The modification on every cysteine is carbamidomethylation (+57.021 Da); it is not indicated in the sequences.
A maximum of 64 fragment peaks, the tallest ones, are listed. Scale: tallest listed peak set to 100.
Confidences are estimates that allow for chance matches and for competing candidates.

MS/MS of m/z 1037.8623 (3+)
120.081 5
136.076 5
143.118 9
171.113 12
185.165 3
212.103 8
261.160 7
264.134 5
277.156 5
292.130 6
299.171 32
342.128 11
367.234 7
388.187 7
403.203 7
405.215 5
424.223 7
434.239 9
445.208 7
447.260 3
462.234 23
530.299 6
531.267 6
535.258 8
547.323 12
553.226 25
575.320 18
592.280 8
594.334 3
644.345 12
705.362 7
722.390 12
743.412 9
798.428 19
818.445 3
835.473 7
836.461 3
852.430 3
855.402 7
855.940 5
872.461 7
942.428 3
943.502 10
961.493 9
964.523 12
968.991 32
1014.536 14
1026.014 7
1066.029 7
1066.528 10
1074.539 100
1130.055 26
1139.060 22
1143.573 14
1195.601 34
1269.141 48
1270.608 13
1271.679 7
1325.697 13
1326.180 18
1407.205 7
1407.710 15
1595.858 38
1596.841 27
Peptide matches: {"GLQYLFLEPNPEDPLNKEAAEVLQNNR": 0.99}
Molecular formula: C138H215N37O45
Calculated mass: 3110.5673 Da
Intensity explained: 85%
Backbone bonds with an ion: 20 of 26
From protein: NEDD8-conjugating enzyme Ubc12 (UBE2M, P61081)
Organism: Homo sapiens
Neutral mass: 3110.565 Da
Ions assigned: 403.203: y3+; 531.267: y4+; 644.345: y5+; 743.412: y6+; 872.461: y7+; 943.502: y8+; 1014.536: y9+; 1143.573: y10+; 1271.679: y11+; 1595.858: y14+; 798.428: y14++; 855.940: y15++; 968.991: y17++; 1026.014: y18++; 1074.539: y19++; 1139.060: y20++; 1195.601: y21++; 1269.141: y22++; 1325.697: y23++; 1407.205: y24++; 171.113: b2+; 299.171: b3+; 462.234: b4+; 575.320: b5+; 722.390: b6+; 835.473: b7+; 964.523: b8+; 1066.029: y19-NH3++; 1130.055: y20-H2O++; 445.208: b4-NH3+; 705.362: b6-NH3+; 818.445: b7-NH3+; 143.118: a2+; 434.239: a4+; 547.323: a5+; 212.103: int PN; 261.160: int LF; 264.134: int QY-CO; 277.156: int YL; 292.130: int QY; 342.128: int PED; 405.215: int LQY; 424.223: int YLF; 553.226: int PNPED; 120.081: F immonium; 136.076: Y immonium; 1066.528: y19-NH3++ isotope; 1407.710: y24++ isotope

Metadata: Sampled organism(s): Homo sapiens. Fragmentation = HCD.